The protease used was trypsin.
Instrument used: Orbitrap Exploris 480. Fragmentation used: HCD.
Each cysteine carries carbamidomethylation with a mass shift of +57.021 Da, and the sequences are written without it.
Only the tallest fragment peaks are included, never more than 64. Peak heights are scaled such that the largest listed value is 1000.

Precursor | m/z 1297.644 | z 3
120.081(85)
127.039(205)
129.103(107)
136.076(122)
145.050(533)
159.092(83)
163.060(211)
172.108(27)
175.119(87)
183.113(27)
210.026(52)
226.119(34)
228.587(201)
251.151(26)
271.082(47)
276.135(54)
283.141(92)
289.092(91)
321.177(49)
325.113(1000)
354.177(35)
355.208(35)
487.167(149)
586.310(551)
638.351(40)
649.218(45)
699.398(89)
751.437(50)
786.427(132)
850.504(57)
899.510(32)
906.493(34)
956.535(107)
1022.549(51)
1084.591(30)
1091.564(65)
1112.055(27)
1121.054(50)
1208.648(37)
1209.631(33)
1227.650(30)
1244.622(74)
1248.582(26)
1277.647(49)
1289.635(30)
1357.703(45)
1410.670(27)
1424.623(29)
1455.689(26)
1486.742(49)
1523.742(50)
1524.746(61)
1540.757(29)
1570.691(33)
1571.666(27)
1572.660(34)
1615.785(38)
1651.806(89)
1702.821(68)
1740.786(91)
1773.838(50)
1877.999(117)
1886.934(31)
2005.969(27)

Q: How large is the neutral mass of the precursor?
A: It is 3889.910 Da, since (m/z − 1.00728) × 3 gives that value.

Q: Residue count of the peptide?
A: Number of residues: 34.

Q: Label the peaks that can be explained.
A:
| m/z | ion |
|---|---|
| 175.119 | y1+ +R |
| 586.310 | y4+ +PQW |
| 699.398 | y5+ +L |
| 786.427 | y6+ +S |
| 899.510 | y7+ +L |
| 956.535 | y8+ +G |
| 1084.591 | y9+ +Q |
| 1244.622 | y10+ +C |
| 1357.703 | y11+ +L |
| 1486.742 | y12+ +E |
| 1615.785 | y13+ +E |
| 1702.821 | y14+ +S |
| 1886.934 | y16+ +AL |
| 638.351 | b6+ |
| 751.437 | b7+ +I |
| 850.504 | b8+ +V |
| 1022.549 | b10+ +GD |
| 1208.648 | b11+ +W |
| 1523.742 | b13+ +WE |
| 1651.806 | b14+ +Q |
| 1112.055 | y20-NH3++ |
| 283.141 | int. QPG |
| 354.177 | int. PGQA |
| 159.092 | W immonium |
| 1524.746 | b13+ M+1 |

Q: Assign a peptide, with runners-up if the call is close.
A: IPELQGIVGDWWEQPGQAALSEELCQGLSLPQWR, 0.99

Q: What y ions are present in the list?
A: y1, y4, y5, y6, y7, y8, y9, y10, y11, y12, y13, y14 and y16.

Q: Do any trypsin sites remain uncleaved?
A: None were missed.

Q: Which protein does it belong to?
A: HAUS augmin-like complex subunit 5 (HAUS5, O94927), residues 585 to 618.